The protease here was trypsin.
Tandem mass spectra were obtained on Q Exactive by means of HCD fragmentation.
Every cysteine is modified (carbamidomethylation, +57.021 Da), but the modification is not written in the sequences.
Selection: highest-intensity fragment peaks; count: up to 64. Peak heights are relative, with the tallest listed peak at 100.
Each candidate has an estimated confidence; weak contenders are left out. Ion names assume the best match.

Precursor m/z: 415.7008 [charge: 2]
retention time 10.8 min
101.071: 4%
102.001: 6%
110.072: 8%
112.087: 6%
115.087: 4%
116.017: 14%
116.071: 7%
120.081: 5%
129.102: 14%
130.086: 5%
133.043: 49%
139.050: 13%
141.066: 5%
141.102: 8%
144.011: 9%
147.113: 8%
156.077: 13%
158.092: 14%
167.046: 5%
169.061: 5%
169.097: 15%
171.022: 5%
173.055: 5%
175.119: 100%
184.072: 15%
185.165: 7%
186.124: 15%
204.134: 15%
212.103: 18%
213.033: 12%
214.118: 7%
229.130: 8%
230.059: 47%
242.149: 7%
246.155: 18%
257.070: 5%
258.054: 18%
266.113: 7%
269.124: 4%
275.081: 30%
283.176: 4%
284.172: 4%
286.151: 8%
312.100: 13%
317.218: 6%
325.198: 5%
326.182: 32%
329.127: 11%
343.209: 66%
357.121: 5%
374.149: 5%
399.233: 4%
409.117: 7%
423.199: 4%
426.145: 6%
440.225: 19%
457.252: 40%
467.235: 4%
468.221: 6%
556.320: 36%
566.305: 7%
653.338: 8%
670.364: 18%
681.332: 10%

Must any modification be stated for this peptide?
None.

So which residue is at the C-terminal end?
Arginine, i.e. R.

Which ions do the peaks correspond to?
y1+ 175.119, y2+ 246.155, y3+ 343.209, y4+ 457.252, y4++ 229.130, y5+ 556.320, y6+ 670.364, b2+ 275.081, b3+ 374.149, y1-NH3+ 158.092, y3-H2O+ 325.198, y3-NH3+ 326.182, y4-NH3+ 440.225, y6-NH3+ 653.338, b2-H2O+ 257.070, b2-NH3+ 258.054, b3-NH3+ 357.121, a1+ 133.043, int. PA-CO 141.102, int. PA 169.097, int. NV-CO 186.124, int. NP 212.103, int. NV 214.118, immonium R-NH3 112.087

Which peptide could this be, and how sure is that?
1) CNVNPAR, secure, 99%

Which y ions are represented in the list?
y1, y2, y3, y4, y5 and y6.

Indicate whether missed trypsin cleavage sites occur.
Missed cleavages: none.